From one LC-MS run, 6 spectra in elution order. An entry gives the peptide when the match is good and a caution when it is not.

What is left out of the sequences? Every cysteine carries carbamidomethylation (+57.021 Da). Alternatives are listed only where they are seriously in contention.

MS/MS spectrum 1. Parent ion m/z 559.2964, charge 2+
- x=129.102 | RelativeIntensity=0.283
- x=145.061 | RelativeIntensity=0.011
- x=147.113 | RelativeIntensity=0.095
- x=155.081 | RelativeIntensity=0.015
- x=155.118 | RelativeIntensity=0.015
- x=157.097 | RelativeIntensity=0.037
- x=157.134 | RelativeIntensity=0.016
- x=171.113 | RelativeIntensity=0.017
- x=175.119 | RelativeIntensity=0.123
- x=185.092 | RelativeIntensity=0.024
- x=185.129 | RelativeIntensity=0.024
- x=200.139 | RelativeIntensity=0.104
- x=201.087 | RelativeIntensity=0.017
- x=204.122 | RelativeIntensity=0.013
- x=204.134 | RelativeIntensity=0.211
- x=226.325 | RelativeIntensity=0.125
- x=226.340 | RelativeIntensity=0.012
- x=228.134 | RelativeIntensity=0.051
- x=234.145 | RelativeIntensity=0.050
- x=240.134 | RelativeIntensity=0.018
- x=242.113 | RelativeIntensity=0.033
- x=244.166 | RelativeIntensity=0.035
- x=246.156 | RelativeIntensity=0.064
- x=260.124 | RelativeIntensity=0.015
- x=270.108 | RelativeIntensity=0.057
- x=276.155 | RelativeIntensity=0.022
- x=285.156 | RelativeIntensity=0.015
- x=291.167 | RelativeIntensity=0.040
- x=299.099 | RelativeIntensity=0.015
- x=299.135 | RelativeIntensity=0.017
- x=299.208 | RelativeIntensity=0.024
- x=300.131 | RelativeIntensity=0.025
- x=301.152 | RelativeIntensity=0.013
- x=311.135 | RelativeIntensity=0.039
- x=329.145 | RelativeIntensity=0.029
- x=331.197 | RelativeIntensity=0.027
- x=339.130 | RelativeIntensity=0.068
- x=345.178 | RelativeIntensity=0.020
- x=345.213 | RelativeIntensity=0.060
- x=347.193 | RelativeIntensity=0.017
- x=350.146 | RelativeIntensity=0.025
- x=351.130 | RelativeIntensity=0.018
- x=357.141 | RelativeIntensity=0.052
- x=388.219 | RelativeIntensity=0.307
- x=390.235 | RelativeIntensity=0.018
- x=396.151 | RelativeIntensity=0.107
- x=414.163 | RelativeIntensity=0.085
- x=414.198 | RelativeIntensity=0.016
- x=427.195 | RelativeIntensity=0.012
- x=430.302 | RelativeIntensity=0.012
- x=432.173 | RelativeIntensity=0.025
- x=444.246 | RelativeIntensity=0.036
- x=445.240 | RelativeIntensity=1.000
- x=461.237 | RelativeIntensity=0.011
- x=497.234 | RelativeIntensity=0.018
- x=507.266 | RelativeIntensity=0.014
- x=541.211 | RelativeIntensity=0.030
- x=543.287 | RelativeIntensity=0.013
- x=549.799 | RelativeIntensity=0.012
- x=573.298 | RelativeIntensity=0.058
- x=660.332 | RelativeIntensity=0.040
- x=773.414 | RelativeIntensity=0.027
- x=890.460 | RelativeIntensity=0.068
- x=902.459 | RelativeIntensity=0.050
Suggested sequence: SKELSPGSGQK, 90%
Elemental formula: C46H80N14O18; Matched intensity: 15%; Bond coverage: 5 of 10; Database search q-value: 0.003; Taxon: Rattus norvegicus; Observed mass: 1116.578 Da
Marked peaks: 129.102: y1-H2O, 147.113: y1, 345.178: b3, 507.266: y10-NH3^2, 573.298: y6, 660.332: y7, 773.414: y8, 902.459: y9

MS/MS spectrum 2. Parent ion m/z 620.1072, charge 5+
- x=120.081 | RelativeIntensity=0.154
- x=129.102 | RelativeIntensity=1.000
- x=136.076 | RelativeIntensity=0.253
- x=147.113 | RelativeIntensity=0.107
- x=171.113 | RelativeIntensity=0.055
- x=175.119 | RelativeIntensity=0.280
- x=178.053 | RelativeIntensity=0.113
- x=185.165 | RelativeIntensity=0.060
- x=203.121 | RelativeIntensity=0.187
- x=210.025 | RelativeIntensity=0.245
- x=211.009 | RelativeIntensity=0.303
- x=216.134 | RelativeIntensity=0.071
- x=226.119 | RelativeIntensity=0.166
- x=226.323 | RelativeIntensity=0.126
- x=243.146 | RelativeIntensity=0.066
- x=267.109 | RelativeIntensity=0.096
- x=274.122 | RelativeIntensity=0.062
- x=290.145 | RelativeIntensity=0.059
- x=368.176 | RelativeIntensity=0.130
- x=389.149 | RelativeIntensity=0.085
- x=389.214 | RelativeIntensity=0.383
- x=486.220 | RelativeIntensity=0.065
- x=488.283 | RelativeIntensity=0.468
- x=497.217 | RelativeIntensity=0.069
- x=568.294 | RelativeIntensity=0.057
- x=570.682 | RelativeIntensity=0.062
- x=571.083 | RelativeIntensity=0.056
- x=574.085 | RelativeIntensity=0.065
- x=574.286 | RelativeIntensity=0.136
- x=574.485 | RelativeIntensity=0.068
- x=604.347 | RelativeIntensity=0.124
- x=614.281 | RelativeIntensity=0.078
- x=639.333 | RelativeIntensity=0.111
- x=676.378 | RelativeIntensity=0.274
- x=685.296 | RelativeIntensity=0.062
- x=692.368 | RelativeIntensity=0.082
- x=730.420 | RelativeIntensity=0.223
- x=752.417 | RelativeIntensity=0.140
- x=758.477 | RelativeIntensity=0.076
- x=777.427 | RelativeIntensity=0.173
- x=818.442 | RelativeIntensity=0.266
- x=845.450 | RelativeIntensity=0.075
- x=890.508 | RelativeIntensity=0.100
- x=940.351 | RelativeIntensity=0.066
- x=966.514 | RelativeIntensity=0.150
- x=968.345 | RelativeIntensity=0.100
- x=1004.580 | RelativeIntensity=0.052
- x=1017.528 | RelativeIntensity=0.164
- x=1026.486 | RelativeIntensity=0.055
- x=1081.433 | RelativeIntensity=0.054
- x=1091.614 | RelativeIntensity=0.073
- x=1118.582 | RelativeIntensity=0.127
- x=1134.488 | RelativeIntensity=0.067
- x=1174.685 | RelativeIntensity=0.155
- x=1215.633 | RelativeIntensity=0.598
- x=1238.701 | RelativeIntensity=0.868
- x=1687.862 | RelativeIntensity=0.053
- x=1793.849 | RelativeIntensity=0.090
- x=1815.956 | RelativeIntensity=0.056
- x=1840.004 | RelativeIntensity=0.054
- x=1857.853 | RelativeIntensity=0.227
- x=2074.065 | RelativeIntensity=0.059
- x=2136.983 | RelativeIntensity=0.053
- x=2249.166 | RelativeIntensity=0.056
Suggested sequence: MVHETSYSAQFKGEASKPTTADNKVVDR, 99%
Elemental formula: C132H210N38O46S; Matched intensity: 39%; Bond coverage: 17 of 27; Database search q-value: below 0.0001; Taxon: Rattus norvegicus; Observed mass: 3095.500 Da
Marked peaks: 120.081: immonium F, 136.076: immonium Y, 175.119: y1, 203.121: a2, 290.145: y2, 368.176: b3, 389.214: y3, 486.220: int(PTTAD), 488.283: y4, 497.217: b4, 574.085: y26^5, 574.286: y26^5 iso1, 574.485: y26^5 iso2, 685.296: b6, 730.420: y6, 845.450: y7, 1017.528: y9, 1118.582: y10, 1134.488: b10, 1215.633: y11, 1687.862: y16, 1815.956: y17, 2074.065: y19-NH3, 2249.166: y21
Probably mixed in: HNNCM(+15.99)ASHLTPAVYAR/3 at m/z 619.95, with 676.378: y6, 777.427: y7, 890.508: y8, 968.345: b8, 1081.433: b9

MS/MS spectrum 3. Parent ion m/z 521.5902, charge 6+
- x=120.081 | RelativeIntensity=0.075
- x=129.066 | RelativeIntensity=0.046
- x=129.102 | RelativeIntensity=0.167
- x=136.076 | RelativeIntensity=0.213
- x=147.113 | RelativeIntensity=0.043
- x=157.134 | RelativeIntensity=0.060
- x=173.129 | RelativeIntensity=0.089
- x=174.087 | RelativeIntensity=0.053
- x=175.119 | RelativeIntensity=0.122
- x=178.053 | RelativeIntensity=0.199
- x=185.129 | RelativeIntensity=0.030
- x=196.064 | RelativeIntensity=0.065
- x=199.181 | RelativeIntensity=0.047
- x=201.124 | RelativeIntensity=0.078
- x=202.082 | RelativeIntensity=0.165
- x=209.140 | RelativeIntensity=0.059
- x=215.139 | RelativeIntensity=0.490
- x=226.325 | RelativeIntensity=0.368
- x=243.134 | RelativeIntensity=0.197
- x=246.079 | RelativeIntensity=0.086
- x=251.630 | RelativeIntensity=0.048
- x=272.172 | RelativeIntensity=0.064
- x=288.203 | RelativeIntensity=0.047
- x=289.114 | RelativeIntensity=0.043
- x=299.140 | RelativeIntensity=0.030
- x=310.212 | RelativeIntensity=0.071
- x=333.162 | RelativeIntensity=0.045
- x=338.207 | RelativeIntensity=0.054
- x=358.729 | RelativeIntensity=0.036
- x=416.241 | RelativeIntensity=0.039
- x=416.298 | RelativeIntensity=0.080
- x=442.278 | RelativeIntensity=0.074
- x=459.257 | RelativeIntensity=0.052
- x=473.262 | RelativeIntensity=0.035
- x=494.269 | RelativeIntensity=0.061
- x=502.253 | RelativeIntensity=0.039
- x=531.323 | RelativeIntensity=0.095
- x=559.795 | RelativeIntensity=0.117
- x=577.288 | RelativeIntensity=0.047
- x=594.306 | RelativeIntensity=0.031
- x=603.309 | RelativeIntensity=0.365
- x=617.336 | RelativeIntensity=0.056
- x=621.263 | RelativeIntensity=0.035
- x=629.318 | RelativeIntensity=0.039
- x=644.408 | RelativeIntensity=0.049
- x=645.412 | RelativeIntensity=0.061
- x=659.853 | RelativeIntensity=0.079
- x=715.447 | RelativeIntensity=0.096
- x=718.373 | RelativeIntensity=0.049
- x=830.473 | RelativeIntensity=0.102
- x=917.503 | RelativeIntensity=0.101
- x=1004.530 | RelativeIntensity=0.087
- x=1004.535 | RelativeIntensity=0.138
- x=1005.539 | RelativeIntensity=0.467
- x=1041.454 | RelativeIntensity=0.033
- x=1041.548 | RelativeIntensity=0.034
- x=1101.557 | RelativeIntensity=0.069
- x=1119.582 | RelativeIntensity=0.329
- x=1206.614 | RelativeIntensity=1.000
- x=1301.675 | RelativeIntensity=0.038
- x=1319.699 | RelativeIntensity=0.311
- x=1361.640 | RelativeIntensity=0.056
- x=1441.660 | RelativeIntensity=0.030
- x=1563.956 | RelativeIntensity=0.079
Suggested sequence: HVAGHYISPFHDIPLKADCEEEHGIPR, 90%
Elemental formula: C139H206N40O41S; Matched intensity: 11%; Bond coverage: 7 of 26; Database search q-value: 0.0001; Taxon: Rattus norvegicus; Observed mass: 3123.498 Da
Marked peaks: 120.081: immonium F, 136.076: immonium Y, 175.119: y1, 209.140: a2, 251.630: b5^2, 272.172: y2, 333.162: b6^2, 442.278: y4, 502.253: b5, 621.263: y10^2, 1361.640: b12

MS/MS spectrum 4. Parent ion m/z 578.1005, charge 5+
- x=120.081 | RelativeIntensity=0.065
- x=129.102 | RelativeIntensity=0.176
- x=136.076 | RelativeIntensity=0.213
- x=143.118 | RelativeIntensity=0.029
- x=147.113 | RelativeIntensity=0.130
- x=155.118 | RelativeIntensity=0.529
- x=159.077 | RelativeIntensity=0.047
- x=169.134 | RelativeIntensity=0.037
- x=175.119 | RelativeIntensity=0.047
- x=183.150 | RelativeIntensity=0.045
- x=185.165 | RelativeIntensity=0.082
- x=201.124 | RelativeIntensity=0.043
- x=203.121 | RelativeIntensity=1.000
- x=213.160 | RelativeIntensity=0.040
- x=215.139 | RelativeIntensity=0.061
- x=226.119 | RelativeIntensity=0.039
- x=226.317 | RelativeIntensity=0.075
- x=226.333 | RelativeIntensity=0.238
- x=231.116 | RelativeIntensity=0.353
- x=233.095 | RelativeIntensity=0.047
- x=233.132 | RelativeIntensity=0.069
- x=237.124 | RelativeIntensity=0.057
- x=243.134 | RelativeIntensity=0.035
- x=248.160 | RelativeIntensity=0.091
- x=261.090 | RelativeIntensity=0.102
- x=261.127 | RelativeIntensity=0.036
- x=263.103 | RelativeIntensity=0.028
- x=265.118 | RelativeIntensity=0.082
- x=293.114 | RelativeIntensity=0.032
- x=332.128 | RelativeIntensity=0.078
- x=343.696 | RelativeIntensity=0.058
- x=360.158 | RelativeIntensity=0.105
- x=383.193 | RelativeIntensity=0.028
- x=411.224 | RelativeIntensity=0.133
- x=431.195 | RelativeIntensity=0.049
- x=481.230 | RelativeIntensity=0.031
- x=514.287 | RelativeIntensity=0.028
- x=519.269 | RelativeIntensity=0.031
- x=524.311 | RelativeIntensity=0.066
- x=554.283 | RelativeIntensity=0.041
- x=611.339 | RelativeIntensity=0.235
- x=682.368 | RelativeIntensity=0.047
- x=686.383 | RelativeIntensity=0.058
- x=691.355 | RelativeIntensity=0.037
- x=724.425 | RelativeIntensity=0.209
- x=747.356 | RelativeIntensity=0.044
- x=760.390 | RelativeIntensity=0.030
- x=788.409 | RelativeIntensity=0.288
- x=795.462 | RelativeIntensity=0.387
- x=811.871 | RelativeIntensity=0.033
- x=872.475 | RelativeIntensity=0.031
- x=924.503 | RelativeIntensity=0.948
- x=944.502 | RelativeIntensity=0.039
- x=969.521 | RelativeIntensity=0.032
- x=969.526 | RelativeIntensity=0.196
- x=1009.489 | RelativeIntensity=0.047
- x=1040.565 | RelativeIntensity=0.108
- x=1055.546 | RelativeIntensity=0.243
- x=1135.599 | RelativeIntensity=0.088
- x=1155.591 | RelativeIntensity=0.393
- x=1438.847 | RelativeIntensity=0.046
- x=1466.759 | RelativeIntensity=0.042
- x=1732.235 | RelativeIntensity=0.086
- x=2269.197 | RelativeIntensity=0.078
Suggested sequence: M(+15.99)LEIDPQKVNVHGGAVSLGHPIGMSGAR, 60%
Observed mass: 2885.466 Da
Marked peaks: 175.119: y1, 233.132: a2, 261.127: b2, 554.283: b5-CH4SO, 691.355: y7, 788.409: y8, 1466.759: y16, 2269.197: y23

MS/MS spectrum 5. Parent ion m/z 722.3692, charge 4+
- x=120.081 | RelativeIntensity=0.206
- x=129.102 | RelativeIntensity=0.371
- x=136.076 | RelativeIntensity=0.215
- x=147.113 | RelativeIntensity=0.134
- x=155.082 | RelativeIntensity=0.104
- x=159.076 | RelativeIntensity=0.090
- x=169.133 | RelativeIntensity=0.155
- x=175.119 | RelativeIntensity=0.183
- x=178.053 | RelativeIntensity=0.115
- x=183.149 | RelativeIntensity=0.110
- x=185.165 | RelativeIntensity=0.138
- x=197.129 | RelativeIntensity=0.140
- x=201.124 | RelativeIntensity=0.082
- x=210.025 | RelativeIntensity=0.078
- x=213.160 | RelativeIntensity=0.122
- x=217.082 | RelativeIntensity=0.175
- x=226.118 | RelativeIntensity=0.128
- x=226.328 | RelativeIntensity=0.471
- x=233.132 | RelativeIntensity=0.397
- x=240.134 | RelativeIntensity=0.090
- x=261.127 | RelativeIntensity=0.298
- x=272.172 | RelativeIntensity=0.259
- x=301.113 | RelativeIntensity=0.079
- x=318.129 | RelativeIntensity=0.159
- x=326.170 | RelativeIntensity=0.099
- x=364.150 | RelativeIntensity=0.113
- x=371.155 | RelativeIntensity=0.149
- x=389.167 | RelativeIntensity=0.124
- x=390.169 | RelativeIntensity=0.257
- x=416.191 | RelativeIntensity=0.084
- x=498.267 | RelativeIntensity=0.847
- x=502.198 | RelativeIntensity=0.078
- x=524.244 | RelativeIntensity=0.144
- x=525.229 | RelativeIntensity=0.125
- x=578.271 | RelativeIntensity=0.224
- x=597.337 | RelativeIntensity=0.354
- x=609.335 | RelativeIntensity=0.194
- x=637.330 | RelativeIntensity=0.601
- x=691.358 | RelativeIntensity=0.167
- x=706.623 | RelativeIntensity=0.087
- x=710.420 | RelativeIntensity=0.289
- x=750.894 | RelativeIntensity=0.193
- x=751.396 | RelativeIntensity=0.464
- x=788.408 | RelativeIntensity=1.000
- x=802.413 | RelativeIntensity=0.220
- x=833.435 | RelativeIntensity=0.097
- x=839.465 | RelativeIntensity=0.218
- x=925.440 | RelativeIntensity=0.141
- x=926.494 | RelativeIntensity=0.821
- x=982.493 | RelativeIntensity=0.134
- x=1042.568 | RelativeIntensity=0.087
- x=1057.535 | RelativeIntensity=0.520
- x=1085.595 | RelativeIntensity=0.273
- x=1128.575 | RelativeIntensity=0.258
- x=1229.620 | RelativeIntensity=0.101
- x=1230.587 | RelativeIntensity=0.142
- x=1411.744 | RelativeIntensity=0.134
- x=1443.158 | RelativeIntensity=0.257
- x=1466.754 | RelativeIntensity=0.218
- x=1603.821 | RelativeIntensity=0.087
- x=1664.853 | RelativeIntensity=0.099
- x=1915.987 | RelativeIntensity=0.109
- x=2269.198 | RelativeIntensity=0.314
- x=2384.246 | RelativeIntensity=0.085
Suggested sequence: M(+15.99)LEIDPQKVNVHGGAVSLGHPIGMSGAR, 90%
Elemental formula: C123H204N38O38S2; Matched intensity: 28%; Bond coverage: 12 of 27; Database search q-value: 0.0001; Taxon: Rattus norvegicus; Observed mass: 2885.448 Da
Marked peaks: 175.119: y1, 197.129: b2-CH4SO, 233.132: a2, 261.127: b2, 326.170: b3-CH4SO, 390.169: b3, 578.271: y6, 691.358: y7, 788.408: y8, 802.413: y17^2, 982.493: y10, 1466.754: y16, 1603.821: y17, 1915.987: y20, 2269.198: y23, 2384.246: y24

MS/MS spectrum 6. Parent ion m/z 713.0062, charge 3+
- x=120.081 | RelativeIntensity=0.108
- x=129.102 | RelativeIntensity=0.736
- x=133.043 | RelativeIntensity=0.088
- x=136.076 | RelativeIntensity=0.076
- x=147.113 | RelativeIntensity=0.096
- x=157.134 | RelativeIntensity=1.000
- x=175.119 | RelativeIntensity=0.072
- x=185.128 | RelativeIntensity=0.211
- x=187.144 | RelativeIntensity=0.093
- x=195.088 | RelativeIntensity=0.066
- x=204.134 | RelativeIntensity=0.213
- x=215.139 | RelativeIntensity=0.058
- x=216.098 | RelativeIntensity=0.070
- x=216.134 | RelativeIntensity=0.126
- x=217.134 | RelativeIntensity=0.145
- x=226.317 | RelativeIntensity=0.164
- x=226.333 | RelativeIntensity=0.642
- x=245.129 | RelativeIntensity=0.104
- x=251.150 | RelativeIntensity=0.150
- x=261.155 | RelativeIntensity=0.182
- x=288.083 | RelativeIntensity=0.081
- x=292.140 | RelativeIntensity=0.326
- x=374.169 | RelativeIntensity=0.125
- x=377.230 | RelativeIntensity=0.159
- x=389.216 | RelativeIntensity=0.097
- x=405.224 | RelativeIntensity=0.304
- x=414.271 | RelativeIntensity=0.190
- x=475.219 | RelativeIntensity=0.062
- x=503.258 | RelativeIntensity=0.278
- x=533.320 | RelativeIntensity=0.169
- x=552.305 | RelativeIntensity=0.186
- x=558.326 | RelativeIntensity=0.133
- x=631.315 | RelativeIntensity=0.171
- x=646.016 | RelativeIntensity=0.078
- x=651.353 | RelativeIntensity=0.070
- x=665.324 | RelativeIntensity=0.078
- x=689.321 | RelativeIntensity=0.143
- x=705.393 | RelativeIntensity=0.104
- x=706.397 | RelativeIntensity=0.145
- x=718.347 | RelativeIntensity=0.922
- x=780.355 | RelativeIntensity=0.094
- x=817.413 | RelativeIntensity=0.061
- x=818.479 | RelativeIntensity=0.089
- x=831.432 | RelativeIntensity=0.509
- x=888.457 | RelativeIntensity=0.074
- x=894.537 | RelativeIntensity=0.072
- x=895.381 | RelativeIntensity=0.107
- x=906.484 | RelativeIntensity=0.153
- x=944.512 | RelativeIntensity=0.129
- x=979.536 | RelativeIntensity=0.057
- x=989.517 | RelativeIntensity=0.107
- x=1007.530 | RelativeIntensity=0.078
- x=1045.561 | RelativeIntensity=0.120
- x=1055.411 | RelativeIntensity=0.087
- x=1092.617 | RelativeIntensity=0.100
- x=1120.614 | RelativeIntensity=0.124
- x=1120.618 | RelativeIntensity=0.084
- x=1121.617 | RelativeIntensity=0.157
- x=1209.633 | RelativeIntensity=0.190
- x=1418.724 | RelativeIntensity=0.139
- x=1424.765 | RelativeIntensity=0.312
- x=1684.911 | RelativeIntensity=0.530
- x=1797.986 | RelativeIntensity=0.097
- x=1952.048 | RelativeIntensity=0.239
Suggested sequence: NGDLDEVKDYVAKGEDVNR via the M+1 peak, 20%; else KPTYDPVSEDPDPLSSDFK, 20%
The evidence is split between these peptides.
Observed mass: 2135.997 Da (M+1 peak)
Marked peaks, taking the likeliest candidate: 136.076: immonium Y, 175.119: y1, 503.258: y4, 689.321: y6, 817.413: y7, 888.457: y8
Probably mixed in: ALPGHLKPFETLLSQNQGGK/3 at m/z 712.39, with 147.113: y1, 185.128: b2, 204.134: y2, 261.155: y3, 389.216: y4, 631.315: y6, 718.347: y7, 831.432: y8, 944.512: y9, 1045.561: y10, 1418.724: y13

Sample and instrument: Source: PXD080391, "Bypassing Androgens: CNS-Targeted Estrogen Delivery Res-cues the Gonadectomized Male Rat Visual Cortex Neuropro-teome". Taxon: Rattus norvegicus. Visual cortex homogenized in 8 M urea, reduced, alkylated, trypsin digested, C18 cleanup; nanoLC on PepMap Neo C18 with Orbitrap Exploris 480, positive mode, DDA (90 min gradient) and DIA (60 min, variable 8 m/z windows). Sample details: strain: Brown Norway; material: visual cortex. Proteins were digested with trypsin. What were the spectra measured on? Orbitrap Exploris 480.